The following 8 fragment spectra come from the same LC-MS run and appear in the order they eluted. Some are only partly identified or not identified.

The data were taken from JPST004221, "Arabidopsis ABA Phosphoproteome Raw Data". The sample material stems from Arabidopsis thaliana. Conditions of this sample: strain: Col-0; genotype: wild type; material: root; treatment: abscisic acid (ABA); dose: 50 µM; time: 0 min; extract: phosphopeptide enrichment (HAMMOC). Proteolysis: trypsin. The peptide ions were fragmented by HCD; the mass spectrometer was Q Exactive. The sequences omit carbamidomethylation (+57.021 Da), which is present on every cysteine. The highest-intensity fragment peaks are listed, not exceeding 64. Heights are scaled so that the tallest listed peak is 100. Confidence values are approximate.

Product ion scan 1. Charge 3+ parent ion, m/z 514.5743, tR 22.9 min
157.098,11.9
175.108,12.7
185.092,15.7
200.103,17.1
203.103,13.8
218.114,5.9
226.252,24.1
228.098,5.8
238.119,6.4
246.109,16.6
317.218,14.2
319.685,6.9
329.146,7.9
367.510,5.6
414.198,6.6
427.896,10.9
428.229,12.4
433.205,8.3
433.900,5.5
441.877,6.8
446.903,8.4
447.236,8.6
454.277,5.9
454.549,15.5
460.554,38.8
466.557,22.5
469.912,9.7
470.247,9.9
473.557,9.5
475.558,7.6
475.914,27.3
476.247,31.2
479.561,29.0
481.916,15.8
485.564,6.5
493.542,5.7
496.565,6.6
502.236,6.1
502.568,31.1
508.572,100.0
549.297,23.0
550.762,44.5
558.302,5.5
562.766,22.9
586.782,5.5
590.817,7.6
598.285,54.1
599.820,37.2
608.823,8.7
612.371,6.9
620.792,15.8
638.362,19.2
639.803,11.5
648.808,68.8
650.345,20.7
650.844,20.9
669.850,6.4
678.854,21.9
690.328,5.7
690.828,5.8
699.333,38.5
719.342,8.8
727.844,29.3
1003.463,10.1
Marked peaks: 317.218 is y3, 454.277 is y4, 638.362 is y6, 319.685 is y6++, 562.766 is y9++, 598.285 is y10++, 648.808 is y11++, 699.333 is y12++, 466.557 is y12+++, 727.844 is y13++, 485.564 is y13+++, 246.109 is b3, 549.297 is y10-H3PO4++, 599.820 is y11-H3PO4++, 639.803 is y11-H2O++, 650.345 is y12-H3PO4++, 690.328 is y12-H2O++, 678.854 is y13-H3PO4++, 228.098 is b3-H2O, 329.146 is b4-H2O, 719.342 is b7-H2O, 218.114 is a3, 481.916 is prec-H3PO4+++, 508.572 is prec-H2O+++, 157.098 is internal PS-CO, 175.108 is internal TT-CO, 185.092 is internal PS, 203.103 is internal TT, 650.844 is y12-H3PO4++ 13C, 690.828 is y12-H2O++ 13C
Possible peptides:
#1 SGTTAYRS(ph)PSHGLK (secure, 99%)

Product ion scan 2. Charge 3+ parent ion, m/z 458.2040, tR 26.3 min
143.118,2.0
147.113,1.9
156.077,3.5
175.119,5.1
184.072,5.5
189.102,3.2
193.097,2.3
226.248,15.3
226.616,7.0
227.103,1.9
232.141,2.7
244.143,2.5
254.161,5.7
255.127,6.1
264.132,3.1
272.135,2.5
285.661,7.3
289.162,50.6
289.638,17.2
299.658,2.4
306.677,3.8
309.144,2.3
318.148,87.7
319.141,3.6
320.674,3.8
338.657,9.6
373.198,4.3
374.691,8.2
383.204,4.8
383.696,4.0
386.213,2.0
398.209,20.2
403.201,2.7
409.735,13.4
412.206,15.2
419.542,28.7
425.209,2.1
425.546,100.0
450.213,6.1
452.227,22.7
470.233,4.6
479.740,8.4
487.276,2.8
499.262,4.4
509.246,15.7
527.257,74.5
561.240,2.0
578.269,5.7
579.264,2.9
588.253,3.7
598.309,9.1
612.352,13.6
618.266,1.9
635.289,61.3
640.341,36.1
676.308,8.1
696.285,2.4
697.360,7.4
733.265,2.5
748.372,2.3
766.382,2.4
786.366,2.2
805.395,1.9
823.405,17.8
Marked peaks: 175.119 is y1, 232.141 is y2, 289.162 is y3, 452.227 is y4, 226.616 is y4++, 509.246 is y5, 255.127 is y5++, 733.265 is y7, 254.161 is b2, 383.204 is b3, 470.233 is b4, 527.257 is b5, 264.132 is b5++, 640.341 is b6, 320.674 is b6++, 697.360 is b7, 272.135 is y3-NH3, 578.269 is y6-H3PO4, 289.638 is y6-H3PO4++, 635.289 is y7-H3PO4, 318.148 is y7-H3PO4++, 748.372 is y8-H3PO4, 374.691 is y8-H3PO4++, 805.395 is y9-H3PO4, 403.201 is y9-H3PO4++, 766.382 is b8-H3PO4, 383.696 is b8-H3PO4++, 823.405 is b9-H3PO4, 412.206 is b9-H3PO4++, 499.262 is a5, 425.546 is prec-H3PO4+++, 227.103 is internal PE
Possible peptides:
#1 RPESGLGS(ph)GYGGR (secure, 99%)

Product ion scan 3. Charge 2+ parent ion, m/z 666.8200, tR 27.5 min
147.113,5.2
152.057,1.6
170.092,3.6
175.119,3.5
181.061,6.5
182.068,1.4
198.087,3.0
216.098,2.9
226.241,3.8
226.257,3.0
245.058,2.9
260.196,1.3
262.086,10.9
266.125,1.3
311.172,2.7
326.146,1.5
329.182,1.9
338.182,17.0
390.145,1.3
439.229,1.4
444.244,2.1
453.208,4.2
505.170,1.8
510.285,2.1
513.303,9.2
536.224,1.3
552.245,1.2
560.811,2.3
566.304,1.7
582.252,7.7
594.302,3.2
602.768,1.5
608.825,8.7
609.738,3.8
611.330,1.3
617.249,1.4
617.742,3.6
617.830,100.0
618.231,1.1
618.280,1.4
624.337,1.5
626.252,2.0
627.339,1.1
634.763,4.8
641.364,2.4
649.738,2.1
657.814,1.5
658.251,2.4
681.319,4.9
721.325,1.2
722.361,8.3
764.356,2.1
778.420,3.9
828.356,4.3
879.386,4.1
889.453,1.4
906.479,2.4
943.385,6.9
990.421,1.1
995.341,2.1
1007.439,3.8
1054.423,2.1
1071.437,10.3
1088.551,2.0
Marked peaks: 147.113 is y1, 260.196 is y2, 216.098 is b3, 329.182 is b4, 594.302 is b6, 722.361 is b7, 513.303 is y5-H3PO4, 641.364 is y6-H3PO4, 721.325 is y6-H2O, 778.420 is y7-H3PO4, 906.479 is y8-H3PO4, 510.285 is y9-H3PO4++, 560.811 is y10-H3PO4++, 198.087 is b3-H2O, 311.172 is b4-H2O, 439.229 is b5-H2O, 1088.551 is b11-H3PO4, 566.304 is a6, 617.830 is prec-H3PO4++, 657.814 is prec-H2O++, 266.125 is internal QH
Possible peptides:
#1 GGTLQHQPS(ph)SLK (uncertain, 50%)
#2 GGTLQHQPSS(ph)LK (uncertain, 45%)
Too few site-determining ions to place the modification firmly.
Probably co-isolated: NM(ox)QDM(ox)VEDYR, charge 2, m/z 666.76; its peaks: 175.119 is y1, 262.086 is b2, 338.182 is y2, 390.145 is b3, 453.208 is y3, 505.170 is b4, 582.252 is y4, 681.319 is y5, 828.356 is y6, 943.385 is y7, 995.341 is b8, 1071.437 is y8

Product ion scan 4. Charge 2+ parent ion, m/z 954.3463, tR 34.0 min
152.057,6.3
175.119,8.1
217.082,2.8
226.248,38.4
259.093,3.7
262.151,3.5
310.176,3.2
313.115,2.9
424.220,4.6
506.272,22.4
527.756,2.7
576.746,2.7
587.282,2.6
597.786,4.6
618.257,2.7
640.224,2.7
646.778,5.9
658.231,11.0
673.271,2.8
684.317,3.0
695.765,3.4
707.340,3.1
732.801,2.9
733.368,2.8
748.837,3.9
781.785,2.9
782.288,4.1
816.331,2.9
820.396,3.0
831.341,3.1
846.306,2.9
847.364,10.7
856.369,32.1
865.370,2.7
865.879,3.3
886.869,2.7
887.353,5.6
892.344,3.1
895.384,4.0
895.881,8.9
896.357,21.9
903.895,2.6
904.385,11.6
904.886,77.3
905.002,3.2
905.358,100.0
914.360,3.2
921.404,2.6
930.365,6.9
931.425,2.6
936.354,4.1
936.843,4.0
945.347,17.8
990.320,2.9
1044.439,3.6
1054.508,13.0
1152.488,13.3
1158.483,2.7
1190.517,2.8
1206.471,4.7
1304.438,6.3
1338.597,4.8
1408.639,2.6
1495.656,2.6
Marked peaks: 175.119 is y1, 262.151 is y2, 506.272 is y4, 673.271 is y5, 831.341 is y7, 1152.488 is y10, 576.746 is y10++, 695.765 is y12++, 781.785 is y14++, 846.306 is y15++, 217.082 is b2, 990.320 is b9, 733.368 is y7-H3PO4, 820.396 is y8-H3PO4, 1054.508 is y10-H3PO4, 527.756 is y10-H3PO4++, 646.778 is y12-H3PO4++, 732.801 is y14-H3PO4++, 658.231 is b7-H3PO4, 892.344 is b9-H3PO4, 1304.438 is b13-H3PO4, 905.358 is prec-H3PO4++, 945.347 is prec-H2O++, 259.093 is internal EE, 782.288 is y14++ 13C
Possible peptides:
#1 SEEGDGT(ph)PHSSAS(ph)PFSR (probable, 95%)

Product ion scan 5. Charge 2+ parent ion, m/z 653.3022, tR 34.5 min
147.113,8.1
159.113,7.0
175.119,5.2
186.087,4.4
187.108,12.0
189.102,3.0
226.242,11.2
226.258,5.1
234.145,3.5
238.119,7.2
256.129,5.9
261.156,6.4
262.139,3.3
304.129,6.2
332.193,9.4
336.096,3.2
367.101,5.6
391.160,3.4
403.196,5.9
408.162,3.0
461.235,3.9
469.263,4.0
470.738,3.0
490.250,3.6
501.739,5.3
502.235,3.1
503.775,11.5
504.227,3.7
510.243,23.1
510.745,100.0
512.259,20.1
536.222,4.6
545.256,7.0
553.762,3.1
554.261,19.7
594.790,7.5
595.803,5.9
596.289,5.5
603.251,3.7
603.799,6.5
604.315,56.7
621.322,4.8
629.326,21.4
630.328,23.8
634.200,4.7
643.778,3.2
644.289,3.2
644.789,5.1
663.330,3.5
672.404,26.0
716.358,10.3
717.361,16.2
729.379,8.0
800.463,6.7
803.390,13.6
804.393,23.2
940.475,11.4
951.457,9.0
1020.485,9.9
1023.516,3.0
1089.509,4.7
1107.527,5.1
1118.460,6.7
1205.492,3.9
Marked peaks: 175.119 is y1, 672.404 is y6, 800.463 is y7, 469.263 is y8++, 634.200 is b5, 503.775 is y9-H3PO4++, 408.162 is b4-H3PO4, 536.222 is b5-H3PO4, 604.315 is prec-H3PO4++, 644.789 is prec-NH3++
Possible peptides:
#1 SNS(ph)HQPSSLLR (probable, 85%)
#2 S(ph)NSHQPSSLLR (outside chance, 15%)
Too few site-determining ions to place the modification firmly.

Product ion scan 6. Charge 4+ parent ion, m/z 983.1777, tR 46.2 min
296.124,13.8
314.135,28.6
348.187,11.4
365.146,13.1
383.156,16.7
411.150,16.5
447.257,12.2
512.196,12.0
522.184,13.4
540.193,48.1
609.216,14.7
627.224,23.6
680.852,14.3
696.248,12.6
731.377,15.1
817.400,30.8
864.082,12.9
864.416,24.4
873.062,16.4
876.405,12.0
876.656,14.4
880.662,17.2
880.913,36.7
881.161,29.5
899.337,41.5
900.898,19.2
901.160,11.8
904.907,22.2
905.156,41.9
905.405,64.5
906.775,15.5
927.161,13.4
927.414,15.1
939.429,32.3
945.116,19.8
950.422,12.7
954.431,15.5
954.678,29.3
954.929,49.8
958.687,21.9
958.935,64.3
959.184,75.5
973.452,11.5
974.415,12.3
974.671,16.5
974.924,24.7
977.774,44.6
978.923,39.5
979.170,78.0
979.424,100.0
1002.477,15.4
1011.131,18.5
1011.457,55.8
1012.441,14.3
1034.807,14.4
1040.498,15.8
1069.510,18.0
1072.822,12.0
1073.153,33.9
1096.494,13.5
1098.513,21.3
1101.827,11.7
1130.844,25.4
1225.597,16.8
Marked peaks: 348.187 is y3, 447.257 is y4, 680.852 is y12++, 731.377 is y13++, 1225.597 is y23++, 817.400 is y23+++, 873.062 is y24+++, 939.429 is y27+++, 1011.131 is y29+++, 1034.807 is y30+++, 1072.822 is y31+++, 1101.827 is y32+++, 1130.844 is y33+++, 904.907 is y35++++, 411.150 is b4, 540.193 is b5, 627.224 is b6, 899.337 is b9, 522.184 is b5-H2O, 609.216 is b6-H2O, 696.248 is b7-H2O, 383.156 is a4, 512.196 is a5, 958.687 is prec-H3PO4++++, 978.923 is prec-NH3++++, 296.124 is internal SPE-H2O, 314.135 is internal SPE, 905.156 is y35++++ 13C, 905.405 is y35++++ 13C2, 958.935 is prec-H3PO4++++ 13C, 959.184 is prec-H3PO4++++ 13C2, 979.170 is prec-NH3++++ 13C, 979.424 is prec-NH3++++ 13C2, 1011.457 is y29+++ 13C, 1073.153 is y31+++ 13C
Possible peptides:
#1 (pyro)-QDSPESSNATNGAAS(ph)PHASAHSATETPNHEHLSVVNSK (favoured, 65%)
#2 (pyro)-QDSPESSNAT(ph)NGAASPHASAHSATETPNHEHLSVVNSK (outside chance, 10%)
#3 (pyro)-QDSPESSNATNGAASPHASAHS(ph)ATETPNHEHLSVVNSK (outside chance, 5%)
Too few site-determining ions to place the modification firmly.

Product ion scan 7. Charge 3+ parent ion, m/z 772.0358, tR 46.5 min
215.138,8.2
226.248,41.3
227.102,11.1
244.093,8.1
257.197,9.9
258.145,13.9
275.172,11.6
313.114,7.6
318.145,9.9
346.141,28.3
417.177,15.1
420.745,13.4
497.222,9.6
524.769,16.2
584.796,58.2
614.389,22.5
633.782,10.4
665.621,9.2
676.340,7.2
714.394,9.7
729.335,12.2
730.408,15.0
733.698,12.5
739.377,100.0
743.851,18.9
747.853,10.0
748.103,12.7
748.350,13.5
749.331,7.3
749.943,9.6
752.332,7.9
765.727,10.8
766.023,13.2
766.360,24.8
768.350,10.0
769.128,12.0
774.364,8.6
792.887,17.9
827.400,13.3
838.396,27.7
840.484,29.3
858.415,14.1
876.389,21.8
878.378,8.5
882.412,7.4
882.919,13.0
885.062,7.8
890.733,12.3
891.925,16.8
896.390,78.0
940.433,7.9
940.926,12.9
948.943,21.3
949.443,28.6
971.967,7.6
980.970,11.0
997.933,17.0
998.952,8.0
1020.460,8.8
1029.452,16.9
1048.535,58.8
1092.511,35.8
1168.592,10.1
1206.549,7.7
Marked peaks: 275.172 is y2, 838.396 is y7, 1048.535 is y9, 524.769 is y9++, 1029.452 is y17++, 729.335 is y18+++, 257.197 is b2, 730.408 is b6, 633.782 is b10++, 774.364 is b13++, 882.412 is b15++, 1020.460 is b17++, 258.145 is y2-NH3, 743.851 is y13-H3PO4++, 1168.592 is b10-H3PO4, 584.796 is b10-H3PO4++, 739.377 is prec-H3PO4+++, 766.023 is prec-H2O+++, 766.360 is prec-NH3+++, 882.919 is b15++ 13C
Possible peptides:
#1 KKDETKPEET(ph)PIASEFEQK (probable, 90%)

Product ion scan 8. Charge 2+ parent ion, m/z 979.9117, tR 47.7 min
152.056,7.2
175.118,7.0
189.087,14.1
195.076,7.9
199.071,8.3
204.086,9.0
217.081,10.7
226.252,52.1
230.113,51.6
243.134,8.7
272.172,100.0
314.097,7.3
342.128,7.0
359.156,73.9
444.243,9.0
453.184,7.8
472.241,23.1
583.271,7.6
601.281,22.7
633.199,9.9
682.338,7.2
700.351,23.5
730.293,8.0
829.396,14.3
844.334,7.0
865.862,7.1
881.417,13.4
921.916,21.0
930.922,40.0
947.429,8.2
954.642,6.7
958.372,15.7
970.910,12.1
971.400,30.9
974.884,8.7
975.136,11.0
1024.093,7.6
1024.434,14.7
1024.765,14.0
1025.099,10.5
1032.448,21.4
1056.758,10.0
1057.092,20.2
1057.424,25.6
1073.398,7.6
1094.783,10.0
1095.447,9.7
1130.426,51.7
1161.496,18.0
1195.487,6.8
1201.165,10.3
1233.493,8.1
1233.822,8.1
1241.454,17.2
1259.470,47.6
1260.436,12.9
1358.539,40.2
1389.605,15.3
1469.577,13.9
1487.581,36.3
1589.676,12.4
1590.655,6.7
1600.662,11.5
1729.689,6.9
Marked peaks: 175.118 is y1, 272.172 is y2, 453.184 is y3, 730.293 is y5, 844.334 is y6, 958.372 is y7, 1073.398 is y8, 1130.426 is y9, 1259.470 is y10, 1358.539 is y11, 1487.581 is y12, 1600.662 is y13, 1729.689 is y14, 230.113 is b2, 359.156 is b3, 472.241 is b4, 601.281 is b5, 700.351 is b6, 829.396 is b7, 1032.448 is y9-H3PO4, 1161.496 is y10-H3PO4, 1241.454 is y10-H2O, 1389.605 is y12-H3PO4, 1469.577 is y12-H2O, 342.128 is b3-NH3, 583.271 is b5-H2O, 682.338 is b6-H2O, 1589.676 is b14-H3PO4, 444.243 is a4, 930.922 is prec-H3PO4++, 970.910 is prec-H2O++, 971.400 is prec-NH3++, 243.134 is internal EI
Possible peptides:
#1 TQEIEVEGDNNYNT(ph)PR (secure, 98%)